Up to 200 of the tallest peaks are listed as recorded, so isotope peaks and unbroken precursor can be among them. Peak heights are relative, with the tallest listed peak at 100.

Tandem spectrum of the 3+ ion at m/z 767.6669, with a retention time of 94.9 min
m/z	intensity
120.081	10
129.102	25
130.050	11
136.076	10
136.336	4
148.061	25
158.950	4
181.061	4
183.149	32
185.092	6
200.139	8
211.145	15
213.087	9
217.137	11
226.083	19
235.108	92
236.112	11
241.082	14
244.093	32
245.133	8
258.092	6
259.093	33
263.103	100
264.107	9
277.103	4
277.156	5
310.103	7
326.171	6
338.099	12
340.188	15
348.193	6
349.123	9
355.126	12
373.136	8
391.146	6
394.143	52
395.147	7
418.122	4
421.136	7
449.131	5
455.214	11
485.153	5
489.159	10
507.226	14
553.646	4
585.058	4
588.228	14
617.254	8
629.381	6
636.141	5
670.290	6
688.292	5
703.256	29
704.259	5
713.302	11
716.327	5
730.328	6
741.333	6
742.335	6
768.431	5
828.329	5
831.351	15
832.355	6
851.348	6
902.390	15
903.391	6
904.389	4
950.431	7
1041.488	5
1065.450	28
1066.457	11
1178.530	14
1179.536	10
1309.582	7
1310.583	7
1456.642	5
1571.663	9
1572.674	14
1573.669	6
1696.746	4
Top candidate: DFMLYAKPC[+57.0215]C[+57.0215]AVDPIENEE (99%)
Elemental formula: C99H149N23O34S3
Theoretical neutral mass: 2299.9799 Da
Precursor mass error: -0.5 ppm
Matched intensity: 70%
Observed mass: 2299.979 Da
Ions assigned: 148.061 y1 | 277.103 y2 | 391.146 y3 | 730.328 y6 | 263.103 b2 | 394.143 b3 | 507.226 b4 | 670.290 b5 | 741.333 b6 | 1456.642 b12 | 1571.663 b13 | 130.050 y1-H2O | 259.093 y2-H2O | 373.136 y3-H2O | 713.302 y6-NH3 | 828.329 y7-NH3 | 235.108 a2 | 183.149 internal-PI-CO | 185.092 internal-DP-CO | 200.139 internal-AK | 211.145 internal-PI | 213.087 internal-DP | 217.137 internal-ML-CO | 226.083 internal-EN-H2O | 244.093 internal-EN | 245.133 internal-ML | 258.092 internal-PC[+57.0215] | 277.156 internal-LY | 326.171 internal-DPI | 340.188 internal-PIE | 348.193 internal-LYA | 418.122 internal-PC[+57.0215]C[+57.0215] | 455.214 internal-DPIE | 489.159 internal-PC[+57.0215]C[+57.0215]A | 588.228 internal-PC[+57.0215]C[+57.0215]AV | 703.256 internal-PC[+57.0215]C[+57.0215]AVD | 120.081 imm(F) | 136.076 imm(Y) | 236.112 a2 isotope | 264.107 b2 isotope | 395.147 b3 isotope | 704.259 internal-PC[+57.0215]C[+57.0215]AVD isotope | 1572.674 b13 isotope | 1573.669 b13 2nd isotope

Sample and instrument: The proteins underwent Asp-N digestion. Acquired on Orbitrap Exploris 480 with HCD.